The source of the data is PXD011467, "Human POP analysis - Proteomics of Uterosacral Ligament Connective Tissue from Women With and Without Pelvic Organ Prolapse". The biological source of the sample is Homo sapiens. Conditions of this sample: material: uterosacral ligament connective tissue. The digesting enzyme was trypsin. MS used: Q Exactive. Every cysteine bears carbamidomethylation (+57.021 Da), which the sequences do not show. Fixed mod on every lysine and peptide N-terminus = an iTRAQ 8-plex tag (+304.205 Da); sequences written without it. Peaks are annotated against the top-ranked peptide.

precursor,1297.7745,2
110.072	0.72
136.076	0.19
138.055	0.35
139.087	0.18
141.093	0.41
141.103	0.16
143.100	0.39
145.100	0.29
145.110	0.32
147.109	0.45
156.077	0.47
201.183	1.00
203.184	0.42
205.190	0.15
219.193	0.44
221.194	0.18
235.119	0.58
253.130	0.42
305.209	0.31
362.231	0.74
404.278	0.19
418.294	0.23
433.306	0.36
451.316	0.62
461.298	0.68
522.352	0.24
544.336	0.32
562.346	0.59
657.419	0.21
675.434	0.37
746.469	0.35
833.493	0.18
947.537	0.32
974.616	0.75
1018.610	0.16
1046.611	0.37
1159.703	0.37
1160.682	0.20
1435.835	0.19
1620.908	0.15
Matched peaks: 451.316: y1 +K; 522.352: y2 +A; 974.616: y6; 1435.835: y10; 362.231: b1 +G; 461.298: b2 +V; 562.346: b3 +T; 675.434: b4 +I; 746.469: b5 +A; 833.493: b6 +S; 947.537: b8 +GG; 1046.611: b9 +V; 1159.703: b10 +L; 1620.908: b14; 544.336: b3-18; 657.419: b4-18; 433.306: a2; 1018.610: a9; 235.119: int. HP; 110.072: imm. H; 305.209: whole tag
Proposed peptide: GVTIASGGVLPNIHPELLAK
Reliability: very strong
Mods: only the fixed ones | Formula: C104[13C]14H200N30[15N]2O32 | Theoretical neutral mass: 2593.5417 Da | Intensity explained: 57% | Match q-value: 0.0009 | From protein: Core histone macro-H2A.1 (MACROH2A1, O75367) | Measured neutral mass: 2593.534 Da